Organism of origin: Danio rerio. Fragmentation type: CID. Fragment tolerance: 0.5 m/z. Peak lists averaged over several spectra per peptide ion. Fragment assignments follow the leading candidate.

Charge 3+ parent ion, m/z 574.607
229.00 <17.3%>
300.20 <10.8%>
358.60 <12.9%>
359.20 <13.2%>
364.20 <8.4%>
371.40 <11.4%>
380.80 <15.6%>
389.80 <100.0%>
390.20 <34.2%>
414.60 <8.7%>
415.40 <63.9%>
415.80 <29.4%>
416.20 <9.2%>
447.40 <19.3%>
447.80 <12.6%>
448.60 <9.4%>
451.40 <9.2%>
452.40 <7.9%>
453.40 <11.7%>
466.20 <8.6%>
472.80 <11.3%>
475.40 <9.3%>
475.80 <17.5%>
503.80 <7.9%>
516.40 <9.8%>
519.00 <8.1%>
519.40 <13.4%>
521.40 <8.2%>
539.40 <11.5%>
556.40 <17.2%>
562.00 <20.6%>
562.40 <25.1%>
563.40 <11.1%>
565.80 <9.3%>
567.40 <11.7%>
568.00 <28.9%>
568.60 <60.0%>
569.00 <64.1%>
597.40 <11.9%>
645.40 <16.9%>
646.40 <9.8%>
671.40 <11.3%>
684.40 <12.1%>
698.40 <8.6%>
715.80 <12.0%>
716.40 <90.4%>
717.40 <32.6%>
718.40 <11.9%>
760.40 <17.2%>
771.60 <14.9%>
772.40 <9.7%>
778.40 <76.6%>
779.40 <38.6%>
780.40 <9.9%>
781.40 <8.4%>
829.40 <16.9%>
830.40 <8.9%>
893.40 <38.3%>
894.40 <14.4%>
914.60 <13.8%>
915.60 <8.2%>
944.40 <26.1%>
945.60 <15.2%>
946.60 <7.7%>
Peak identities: y6 (778.40) | y6(2+) (389.80) | y7 +D (893.40) | y7(2+) (447.40) | y8(2+) +L (503.80) | y9(2+) +A (539.40) | b3 +M(ox)SE (364.20) | b6 +PIA (645.40) | b7 +A (716.40) | b7(2+) (358.60) | b8 +L (829.40) | b8(2+) (415.40) | b9 +D (944.40) | b9(2+) (472.80) | b10(2+) +P (521.40) | y6-H2O (760.40) | precursor-H2O(3+) (569.00) | b7 isotope (717.40) | y6 isotope (779.40) | b8 isotope (830.40) | y7 isotope (894.40) | b9 isotope (945.60)
Best match: M(ox)SEPIAALDPTEFER
Est. probability: 90%
Mods: oxidation on M1 | Calculated mass: 1720.7978 Da | Matched intensity: 54% | Backbone bonds with an ion: 6 of 14